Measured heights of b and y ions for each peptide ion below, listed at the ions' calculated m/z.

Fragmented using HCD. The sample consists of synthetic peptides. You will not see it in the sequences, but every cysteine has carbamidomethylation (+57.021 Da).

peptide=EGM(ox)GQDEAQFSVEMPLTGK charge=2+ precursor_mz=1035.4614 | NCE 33
147.113/4338 y(1)
204.134/2115 y(2)
305.182/4824 y(3)
515.319/10000 y(5)
646.359/3755 y(6)
775.402/4841 y(7)
961.502/3076 y(9)

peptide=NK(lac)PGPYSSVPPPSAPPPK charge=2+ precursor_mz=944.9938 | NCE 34
147.113/648 y(1)
315.166/1921 b(2)
341.218/2047 y(3)
438.271/4829 y(4)
787.914/1324 y(16)++
790.446/1272 y(8)
887.499/10000 y(9)

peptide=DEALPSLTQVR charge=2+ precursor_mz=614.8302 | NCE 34
175.119/1967 y(1)
245.077/5469 b(2)
274.187/144 y(2)
316.114/4333 b(3)
400.735/833 y(7)++
402.246/139 y(3)
429.198/119 b(4)
503.294/382 y(4)
616.378/383 y(5)
703.410/655 y(6)
800.462/10000 y(7)
913.547/480 y(8)
984.584/396 y(9)

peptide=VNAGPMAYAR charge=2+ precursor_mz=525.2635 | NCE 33
175.119/3972 y(1)
214.119/6450 b(2)
246.156/678 y(2)
285.156/1260 b(3)
342.177/225 b(4)
354.679/2075 y(6)++
383.189/362 y(7)++
409.219/1428 y(3)
418.708/136 y(8)++
480.257/2812 y(4)
611.297/1617 y(5)
641.308/205 b(7)
708.350/10000 y(6)
765.371/8242 y(7)
836.408/9688 y(8)
950.451/2737 y(9)